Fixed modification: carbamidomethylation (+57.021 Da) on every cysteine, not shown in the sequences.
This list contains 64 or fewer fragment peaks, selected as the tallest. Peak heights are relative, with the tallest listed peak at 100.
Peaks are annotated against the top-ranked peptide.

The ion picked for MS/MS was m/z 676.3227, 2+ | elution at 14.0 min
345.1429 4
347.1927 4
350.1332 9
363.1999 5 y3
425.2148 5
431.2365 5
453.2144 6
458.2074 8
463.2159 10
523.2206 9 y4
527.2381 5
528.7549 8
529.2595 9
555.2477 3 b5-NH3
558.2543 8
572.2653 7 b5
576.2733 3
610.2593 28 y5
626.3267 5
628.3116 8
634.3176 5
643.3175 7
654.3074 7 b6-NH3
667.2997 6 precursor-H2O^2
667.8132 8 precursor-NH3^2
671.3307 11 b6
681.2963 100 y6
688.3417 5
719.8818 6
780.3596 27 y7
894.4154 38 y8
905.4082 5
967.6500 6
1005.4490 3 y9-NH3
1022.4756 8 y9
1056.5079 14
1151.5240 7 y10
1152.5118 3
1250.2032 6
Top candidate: LSEQNVASCSTR - near certain
Modifications: only the fixed ones
Molecular formula: C52H90N18O22S
Theoretical neutral mass: 1350.6198 Da
Precursor mass error: +8.2 ppm
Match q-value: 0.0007
Measured neutral mass: 1350.631 Da
Residues whose order the peaks leave open: L1-S2, S10-R12

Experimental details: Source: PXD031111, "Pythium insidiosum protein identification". Origin (species): Pythium sp. PV So7. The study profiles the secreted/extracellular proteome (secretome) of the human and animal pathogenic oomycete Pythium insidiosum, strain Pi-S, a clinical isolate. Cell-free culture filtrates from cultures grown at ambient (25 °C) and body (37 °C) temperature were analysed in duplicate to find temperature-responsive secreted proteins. The sample: strain: Pi-S; material: cell-free culture filtrate; medium: Sabouraud dextrose broth; time: 7 days; treatment: 25 °C (ambient temperature). Proteins were digested with trypsin. These spectra were measured on Bruker Daltonics micrOTOF series.